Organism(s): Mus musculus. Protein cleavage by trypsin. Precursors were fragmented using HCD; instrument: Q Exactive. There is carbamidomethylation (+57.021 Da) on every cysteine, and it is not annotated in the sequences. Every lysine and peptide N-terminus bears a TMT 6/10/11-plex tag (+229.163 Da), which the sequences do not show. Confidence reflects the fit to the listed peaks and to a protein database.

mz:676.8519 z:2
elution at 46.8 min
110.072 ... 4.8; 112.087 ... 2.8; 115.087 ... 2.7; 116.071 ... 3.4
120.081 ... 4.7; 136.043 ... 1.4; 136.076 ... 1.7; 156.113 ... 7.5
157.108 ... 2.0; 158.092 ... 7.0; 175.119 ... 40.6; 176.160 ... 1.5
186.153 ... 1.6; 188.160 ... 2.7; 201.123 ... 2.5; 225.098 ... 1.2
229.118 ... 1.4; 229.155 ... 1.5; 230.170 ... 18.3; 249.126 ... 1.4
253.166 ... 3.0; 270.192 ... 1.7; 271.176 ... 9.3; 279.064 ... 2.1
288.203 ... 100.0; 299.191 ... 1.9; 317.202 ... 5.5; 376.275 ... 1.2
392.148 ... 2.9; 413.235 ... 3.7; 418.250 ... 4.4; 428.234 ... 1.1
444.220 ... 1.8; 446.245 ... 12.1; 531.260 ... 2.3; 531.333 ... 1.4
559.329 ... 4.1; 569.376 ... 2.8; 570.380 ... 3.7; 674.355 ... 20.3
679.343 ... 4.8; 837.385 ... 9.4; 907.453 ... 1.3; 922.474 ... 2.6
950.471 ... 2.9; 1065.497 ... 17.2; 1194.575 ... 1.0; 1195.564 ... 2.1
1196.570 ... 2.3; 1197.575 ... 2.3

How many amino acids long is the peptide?
The peptide is 9 residues long.

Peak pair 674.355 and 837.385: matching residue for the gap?
The two peaks differ by 163.030; this matches methionine (M) with dioxidation, residue mass 163.030.

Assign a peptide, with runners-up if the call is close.
SELDM[Dioxidation]LDIR
Certainty: 90%
Other possibilities: none

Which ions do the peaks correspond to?
112.087 -> Imm-R-NH3; 157.108 -> y1-H2O; 158.092 -> y1-NH3; 175.119 -> y1; 201.123 -> int(LD-CO); 229.118 -> int(LD); 230.170 -> intact tag; 270.192 -> y2-H2O; 271.176 -> y2-NH3; 279.064 -> int(DM[Dioxidation]); 288.203 -> y2; 317.202 -> b1; 392.148 -> int(LDM[Dioxidation]); 418.250 -> a2; 428.234 -> b2-H2O; 446.245 -> b2; 531.333 -> a3; 559.329 -> b3; 674.355 -> b4; 679.343 -> y5; 837.385 -> b5; 907.453 -> y7; 922.474 -> a6; 950.471 -> b6; 1065.497 -> b7

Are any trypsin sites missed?
No missed sites.

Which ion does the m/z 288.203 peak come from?
For m/z 288.203, the assignment is y2: the last 2 residues (IR), charge 1+.

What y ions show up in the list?
y1, y2, y5 and y7.